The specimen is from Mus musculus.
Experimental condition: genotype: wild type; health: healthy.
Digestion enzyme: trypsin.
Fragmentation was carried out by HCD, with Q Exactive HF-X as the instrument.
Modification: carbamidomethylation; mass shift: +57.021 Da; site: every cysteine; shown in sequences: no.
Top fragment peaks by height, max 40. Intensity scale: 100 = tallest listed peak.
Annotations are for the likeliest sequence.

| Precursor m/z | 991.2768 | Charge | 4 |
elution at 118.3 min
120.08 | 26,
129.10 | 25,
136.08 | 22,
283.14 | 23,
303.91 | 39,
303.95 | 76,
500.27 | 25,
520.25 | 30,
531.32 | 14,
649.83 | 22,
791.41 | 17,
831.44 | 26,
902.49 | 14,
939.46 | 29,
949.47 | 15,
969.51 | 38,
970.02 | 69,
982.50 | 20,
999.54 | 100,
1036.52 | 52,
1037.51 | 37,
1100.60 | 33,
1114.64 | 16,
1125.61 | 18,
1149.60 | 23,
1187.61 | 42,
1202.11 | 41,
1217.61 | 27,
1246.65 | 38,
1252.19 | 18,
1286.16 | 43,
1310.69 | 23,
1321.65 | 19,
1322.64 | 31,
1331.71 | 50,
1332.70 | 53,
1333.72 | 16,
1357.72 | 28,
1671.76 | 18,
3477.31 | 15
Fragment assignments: {"y5": 531.32, "y8": 902.49, "y9": 999.54, "y9++": 500.27, "y10": 1100.60, "y11": 1187.61, "y13": 1357.72, "b8": 939.46, "b9": 1036.52, "b11++": 649.83, "b16++": 969.51, "b21++": 1246.65, "b21+++": 831.44, "b23++": 1331.71, "y9-NH3": 982.50, "imm. Y": 136.08, "b16++ M+1": 970.02}
Shortlist: {"AGPHK[Carbamyl]EIYPYVIQELRPTLNELGISTPEELGLDKV": "less likely", "[Carbamyl]-AGPHKEIYPYVIQELRPTLNELGISTPEELGLDKV": "less likely"}
The peaks do not settle the modification site.
Neutral mass: 3961.078 Da